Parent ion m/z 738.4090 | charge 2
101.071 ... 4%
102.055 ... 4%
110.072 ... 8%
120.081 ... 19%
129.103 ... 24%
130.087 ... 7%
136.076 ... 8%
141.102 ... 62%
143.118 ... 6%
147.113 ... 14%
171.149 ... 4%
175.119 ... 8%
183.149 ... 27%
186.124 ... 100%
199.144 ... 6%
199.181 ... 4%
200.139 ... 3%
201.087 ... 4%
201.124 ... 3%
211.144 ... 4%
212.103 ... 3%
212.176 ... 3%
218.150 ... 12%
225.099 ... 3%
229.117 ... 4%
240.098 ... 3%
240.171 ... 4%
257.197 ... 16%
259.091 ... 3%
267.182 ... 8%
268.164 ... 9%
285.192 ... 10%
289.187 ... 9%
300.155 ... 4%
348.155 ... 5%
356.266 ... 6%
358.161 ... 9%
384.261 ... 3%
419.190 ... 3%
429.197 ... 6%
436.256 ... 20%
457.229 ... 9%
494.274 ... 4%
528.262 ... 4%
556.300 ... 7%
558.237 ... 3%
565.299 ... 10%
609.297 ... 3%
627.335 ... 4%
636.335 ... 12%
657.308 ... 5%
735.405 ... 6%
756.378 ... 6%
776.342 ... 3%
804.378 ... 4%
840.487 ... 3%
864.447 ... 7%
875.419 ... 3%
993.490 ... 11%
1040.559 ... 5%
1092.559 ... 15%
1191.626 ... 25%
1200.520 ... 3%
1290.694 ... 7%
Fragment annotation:
  147.113 y1+ +K
  218.150 y2+ +A
  289.187 y3+ +A
  436.256 y4+ +F
  565.299 y5+ +E
  636.335 y6+ +A
  735.405 y7+ +V
  864.447 y8+ +E
  993.490 y9+ +E
  1092.559 y10+ +V
  1191.626 y11+ +V
  1290.694 y12+ +V
  186.124 b1+ +[Carbamidomethyl]-K
  285.192 b2+ +V
  384.261 b3+ +V
  840.487 b7+
  1040.559 b9+ +AE
  129.103 y1-H2O+
  130.087 y1-NH3+
  200.139 y2-H2O+
  201.124 y2-NH3+
  267.182 b2-H2O+
  268.164 b2-NH3+
  257.197 a2+
  356.266 a3+
  171.149 internal VV-CO
  199.144 internal VV
  201.087 internal AE
  229.117 internal VE
  259.091 internal EE
  300.155 internal EVA
  348.155 internal AEF
  358.161 internal VEE
  419.190 internal AEFA
  429.197 internal EEVA
  457.229 internal VVEE
  102.055 immonium E
  120.081 immonium F
Putative IDs:
1. [Carbamidomethyl]-KVVVEEVAEFAAK (prob. 85%)
Modified residues: carbamidomethylation on the N-terminus
Elemental formula: C67H110N16O21
Error: +0.2 ppm
Measured neutral mass: 1474.803 Da

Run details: Sample species: Methylomonas sp. Sample details: strain: DH-1; material: cells; medium: nitrate mineral salts medium with 20% methane. Digest: trypsin. The measurements used Q Exactive Plus as the mass spectrometer and HCD for fragmentation.